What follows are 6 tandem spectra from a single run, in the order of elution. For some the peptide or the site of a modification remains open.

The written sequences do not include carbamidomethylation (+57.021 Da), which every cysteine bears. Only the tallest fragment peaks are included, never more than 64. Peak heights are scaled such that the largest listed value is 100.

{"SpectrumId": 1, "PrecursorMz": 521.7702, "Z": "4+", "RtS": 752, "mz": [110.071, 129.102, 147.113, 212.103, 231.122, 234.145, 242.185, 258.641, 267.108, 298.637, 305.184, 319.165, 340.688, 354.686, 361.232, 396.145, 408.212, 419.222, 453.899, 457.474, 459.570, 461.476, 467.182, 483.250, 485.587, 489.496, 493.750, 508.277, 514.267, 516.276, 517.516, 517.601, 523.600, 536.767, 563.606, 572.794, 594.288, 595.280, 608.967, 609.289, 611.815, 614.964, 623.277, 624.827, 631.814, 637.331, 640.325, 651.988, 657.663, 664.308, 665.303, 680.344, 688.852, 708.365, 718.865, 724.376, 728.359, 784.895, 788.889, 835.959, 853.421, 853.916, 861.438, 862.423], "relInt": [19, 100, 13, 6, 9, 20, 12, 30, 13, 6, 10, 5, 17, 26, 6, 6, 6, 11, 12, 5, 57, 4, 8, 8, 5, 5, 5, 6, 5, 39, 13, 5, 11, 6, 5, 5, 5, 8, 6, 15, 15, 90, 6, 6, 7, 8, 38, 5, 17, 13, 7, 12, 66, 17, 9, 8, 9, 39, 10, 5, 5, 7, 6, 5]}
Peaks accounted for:
y1	147.113
y2	234.145
y3	305.184
y4	419.222
y5	516.276
y5^2+	258.641
y11^2+	611.815
y11^3+	408.212
y12^2+	640.325
y13^2+	688.852
y13^3+	459.570
y14^2+	724.376
y14^3+	483.250
y15^2+	788.889
y16^2+	853.421
y17^3+	614.964
y17^4+	461.476
y18^3+	657.663
b2	242.185
b5	637.331
b5^2+	319.165
b6	708.365
b6^2+	354.686
b13^3+	485.587
b14^2+	784.895
b14^3+	523.600
y1-18	129.102
y12-17^2+	631.814
y13-17^2+	680.344
b3-18	361.232
b13-18^2+	718.865
precursor-17^4+	517.516
int NP	212.103
int HE	267.108
imm. H	110.071
y16^2+ isotope	853.916
Match: IKHEEAPGHRPTTNPNASK - 0.99
Formula: C88H142N30O29

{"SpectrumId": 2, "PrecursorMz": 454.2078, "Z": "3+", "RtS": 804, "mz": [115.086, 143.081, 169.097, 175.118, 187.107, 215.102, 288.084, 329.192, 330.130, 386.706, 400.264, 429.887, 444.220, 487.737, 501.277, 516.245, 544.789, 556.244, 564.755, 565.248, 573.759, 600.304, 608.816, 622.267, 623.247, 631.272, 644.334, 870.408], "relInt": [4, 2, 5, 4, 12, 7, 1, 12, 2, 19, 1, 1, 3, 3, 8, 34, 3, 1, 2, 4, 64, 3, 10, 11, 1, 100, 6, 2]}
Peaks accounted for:
y1	175.118
y5	501.277
y6^2+	329.192
y7^2+	386.706
y8^2+	444.220
y9^2+	487.737
y10^2+	516.245
y11^2+	573.759
y12^2+	631.272
b2	215.102
b3	330.130
y8-17	870.408
y11-18^2+	564.755
y11-17^2+	565.248
y12-18^2+	622.267
a2	187.107
int PA	169.097
int DDG	288.084
Match: VDDGSDDRPAGTR - 0.99
Formula: C52H85N19O24

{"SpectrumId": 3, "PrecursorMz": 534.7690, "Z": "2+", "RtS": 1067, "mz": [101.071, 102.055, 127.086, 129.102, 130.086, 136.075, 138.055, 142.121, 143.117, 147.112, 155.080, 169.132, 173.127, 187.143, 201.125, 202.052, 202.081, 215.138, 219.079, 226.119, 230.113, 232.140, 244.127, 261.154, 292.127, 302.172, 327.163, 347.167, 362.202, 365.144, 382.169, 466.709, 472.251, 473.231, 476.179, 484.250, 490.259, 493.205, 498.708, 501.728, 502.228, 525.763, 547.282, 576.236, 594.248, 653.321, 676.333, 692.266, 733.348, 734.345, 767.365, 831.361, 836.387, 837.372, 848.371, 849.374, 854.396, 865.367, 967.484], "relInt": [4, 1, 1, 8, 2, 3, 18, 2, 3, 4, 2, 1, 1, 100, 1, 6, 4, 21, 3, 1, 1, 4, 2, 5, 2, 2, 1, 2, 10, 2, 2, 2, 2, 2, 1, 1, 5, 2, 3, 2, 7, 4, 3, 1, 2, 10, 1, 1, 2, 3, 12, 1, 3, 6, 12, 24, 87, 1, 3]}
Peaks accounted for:
y1	147.112
y2	261.154
y3	362.202
y4	490.259
y5	653.321
y5^2+	327.163
y6	767.365
y7	854.396
y8	967.484
y8^2+	484.250
b2	215.138
b3	302.172
y1-18	129.102
y1-17	130.086
y2-17	244.127
y4-18	472.251
y4-17	473.231
y7-18	836.387
y7-17	837.372
a2	187.143
precursor-18^2+	525.763
int SN	202.081
int QT	230.113
int YQ	292.127
int SNY	365.144
int SNYQ	493.205
imm. Q	101.071
imm. Y	136.075
Match: TLSNYQTNK - 0.99
Formula: C45H73N13O17

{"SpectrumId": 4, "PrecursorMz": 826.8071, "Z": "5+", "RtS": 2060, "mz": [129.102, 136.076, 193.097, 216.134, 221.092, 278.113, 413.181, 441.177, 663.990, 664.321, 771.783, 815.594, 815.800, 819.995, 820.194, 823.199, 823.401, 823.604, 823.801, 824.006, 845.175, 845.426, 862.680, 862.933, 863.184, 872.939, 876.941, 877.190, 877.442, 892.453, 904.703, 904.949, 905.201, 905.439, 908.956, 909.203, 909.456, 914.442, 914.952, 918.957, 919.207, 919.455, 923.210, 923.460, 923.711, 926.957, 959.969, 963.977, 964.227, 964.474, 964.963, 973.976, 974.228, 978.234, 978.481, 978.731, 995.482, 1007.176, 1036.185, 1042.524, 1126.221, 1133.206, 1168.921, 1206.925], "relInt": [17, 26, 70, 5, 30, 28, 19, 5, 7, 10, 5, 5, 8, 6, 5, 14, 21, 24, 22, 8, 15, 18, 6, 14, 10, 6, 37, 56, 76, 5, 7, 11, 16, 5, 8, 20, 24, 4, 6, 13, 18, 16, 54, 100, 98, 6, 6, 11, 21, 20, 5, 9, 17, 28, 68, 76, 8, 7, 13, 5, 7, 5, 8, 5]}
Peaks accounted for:
y17^2+	926.957
y18^2+	995.482
y18^3+	663.990
y34^3+	1168.921
b2	221.092
b3	278.113
b4	441.177
a2	193.097
a4	413.181
precursor-18^5+	823.199
precursor-17^5+	823.401
imm. Y	136.076
y18^3+ isotope	664.321
precursor-17^5+ isotope	823.604
precursor-17^5+ 2nd isotope	823.801
precursor-17^5+ 3rd isotope	824.006
Match: GYGYGQGAGTLSTDKGESLGIKHEEAPGHRPTTNPNASKF - 0.60

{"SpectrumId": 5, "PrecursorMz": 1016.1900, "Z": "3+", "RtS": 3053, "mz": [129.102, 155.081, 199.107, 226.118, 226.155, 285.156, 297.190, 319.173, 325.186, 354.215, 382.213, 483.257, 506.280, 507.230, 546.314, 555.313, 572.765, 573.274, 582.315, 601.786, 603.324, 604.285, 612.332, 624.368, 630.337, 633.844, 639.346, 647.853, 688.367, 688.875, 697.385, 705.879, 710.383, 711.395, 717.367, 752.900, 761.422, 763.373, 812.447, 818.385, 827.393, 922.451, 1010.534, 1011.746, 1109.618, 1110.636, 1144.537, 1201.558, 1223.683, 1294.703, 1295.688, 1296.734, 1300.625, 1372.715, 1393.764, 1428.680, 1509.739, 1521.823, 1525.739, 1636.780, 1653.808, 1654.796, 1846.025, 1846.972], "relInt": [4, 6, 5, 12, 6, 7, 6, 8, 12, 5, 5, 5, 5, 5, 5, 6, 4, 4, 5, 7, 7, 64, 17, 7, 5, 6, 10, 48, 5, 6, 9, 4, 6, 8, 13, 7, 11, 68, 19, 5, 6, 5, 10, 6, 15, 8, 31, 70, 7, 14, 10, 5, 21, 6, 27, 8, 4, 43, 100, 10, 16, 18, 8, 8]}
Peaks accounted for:
y3	319.173
y5	507.230
y6	604.285
y7	717.367
y11	1144.537
y11^2+	572.765
y12	1201.558
y13	1300.625
y15	1428.680
y16	1525.739
y16^2+	763.373
y17	1653.808
y17^2+	827.393
b2	199.107
b6	624.368
b7	711.395
b8	812.447
b10	1010.534
b11	1109.618
b11^2+	555.313
b12^2+	612.332
b13	1294.703
b13^2+	647.853
b14	1393.764
b14^2+	697.385
b15	1521.823
b15^2+	761.422
y17-17	1636.780
y17-18^2+	818.385
b11-18^2+	546.314
b12-18^2+	603.324
b13-17^2+	639.346
b14-17^2+	688.875
b15-17^2+	752.900
int PG	155.081
int QP	226.118
int PK	226.155
int VNA	285.156
int VQP	325.186
int PTVNA	483.257
Match: TPKPTVSTPTVNAVQPGAVGPSNELPGMSGR - 0.99
Formula: C130H216N38O44S

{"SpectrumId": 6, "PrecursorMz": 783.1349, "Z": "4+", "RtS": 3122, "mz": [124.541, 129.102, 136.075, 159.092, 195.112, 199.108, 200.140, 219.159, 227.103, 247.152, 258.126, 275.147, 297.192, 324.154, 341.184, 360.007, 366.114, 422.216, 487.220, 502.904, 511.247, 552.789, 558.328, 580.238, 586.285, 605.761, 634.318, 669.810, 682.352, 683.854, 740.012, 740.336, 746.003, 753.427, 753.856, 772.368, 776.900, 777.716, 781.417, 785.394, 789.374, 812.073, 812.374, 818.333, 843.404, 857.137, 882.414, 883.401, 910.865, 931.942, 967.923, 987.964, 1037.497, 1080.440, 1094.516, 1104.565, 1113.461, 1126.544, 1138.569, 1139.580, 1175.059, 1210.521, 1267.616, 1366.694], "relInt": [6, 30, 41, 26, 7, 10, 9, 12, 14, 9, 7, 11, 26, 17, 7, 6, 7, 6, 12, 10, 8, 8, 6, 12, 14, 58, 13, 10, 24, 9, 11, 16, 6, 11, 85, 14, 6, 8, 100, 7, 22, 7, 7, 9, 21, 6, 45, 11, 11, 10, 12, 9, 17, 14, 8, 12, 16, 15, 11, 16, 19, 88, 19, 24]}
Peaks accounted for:
y10	1113.461
y11	1210.521
y11^2+	605.761
y12^2+	669.810
y14^2+	753.856
y14^3+	502.904
y15^2+	789.374
y16^2+	882.414
y17^2+	931.942
y20^2+	1126.544
y21^2+	1175.059
b2	200.140
b7	682.352
b8	781.417
b11	1104.565
b11^2+	552.789
b12	1267.616
b12^2+	634.318
b13	1366.694
b13^2+	683.854
b14^2+	776.900
a8	753.427
int PP	195.112
int PE-28	199.108
int PE	227.103
int PAK	297.192
int PPE	324.154
int PPEY	487.220
int PDAQV	511.247
int PPEYV	586.285
int PPEYVW	772.368
imm. Y	136.075
imm. W	159.092
Match: KAAPDAQVPPEYVWAPAKPPEETSDHADL - 0.90
Formula: C141H209N35O46

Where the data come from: The sample is from Homo sapiens. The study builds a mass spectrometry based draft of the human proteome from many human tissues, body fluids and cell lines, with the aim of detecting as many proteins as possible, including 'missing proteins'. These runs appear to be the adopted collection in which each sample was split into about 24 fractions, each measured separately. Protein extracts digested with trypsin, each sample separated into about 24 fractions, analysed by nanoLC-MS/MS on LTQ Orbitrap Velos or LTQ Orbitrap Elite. Frag. method: HCD.